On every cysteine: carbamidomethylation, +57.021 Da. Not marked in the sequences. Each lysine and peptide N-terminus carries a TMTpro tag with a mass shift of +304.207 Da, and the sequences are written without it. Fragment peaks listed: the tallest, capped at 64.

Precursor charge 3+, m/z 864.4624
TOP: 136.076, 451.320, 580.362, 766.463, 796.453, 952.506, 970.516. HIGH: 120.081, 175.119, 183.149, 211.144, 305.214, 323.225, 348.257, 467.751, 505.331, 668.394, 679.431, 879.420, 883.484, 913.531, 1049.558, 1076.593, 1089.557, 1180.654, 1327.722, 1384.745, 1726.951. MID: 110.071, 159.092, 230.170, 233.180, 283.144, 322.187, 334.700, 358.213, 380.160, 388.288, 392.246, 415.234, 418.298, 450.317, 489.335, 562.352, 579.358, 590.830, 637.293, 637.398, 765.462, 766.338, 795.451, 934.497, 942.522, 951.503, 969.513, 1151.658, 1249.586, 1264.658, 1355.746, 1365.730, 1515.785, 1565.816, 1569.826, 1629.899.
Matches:
1. SLYQSSPLFGMYFSVEK: 0.65
2. SIYQSSPLFGMYFSVEK: 0.35
Mass alone cannot separate the I and L versions.
Explained peaks, assuming the first: 451.320 (y1); 580.362 (y2); 679.431 (y3); 766.463 (y4); 913.531 (y5); 1076.593 (y6); 1264.658 (y8); 392.246 (b1); 505.331 (b2); 668.394 (b3); 796.453 (b4); 883.484 (b5); 970.516 (b6); 1180.654 (b8); 1327.722 (b9); 1384.745 (b10); 1515.785 (b11); 562.352 (y2-18); 952.506 (b6-18); 1049.558 (b7-18); 942.522 (a6); 183.149 (internal-PL-28); 211.144 (internal-PL); 358.213 (internal-PLF); 415.234 (internal-PLFG); 120.081 (Imm-F); 136.076 (Imm-Y); 305.214 (tag ion)

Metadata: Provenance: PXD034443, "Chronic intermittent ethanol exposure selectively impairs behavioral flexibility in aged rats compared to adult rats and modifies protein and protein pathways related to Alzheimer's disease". The sample was obtained from Rattus norvegicus. The sample: material: hippocampus; time: aged (70 weeks old at start); tmt mix: ethanol gavage and water gavage rats; fraction: 20. Digestion protease: trypsin. Mass spectrometer: Q Exactive HF.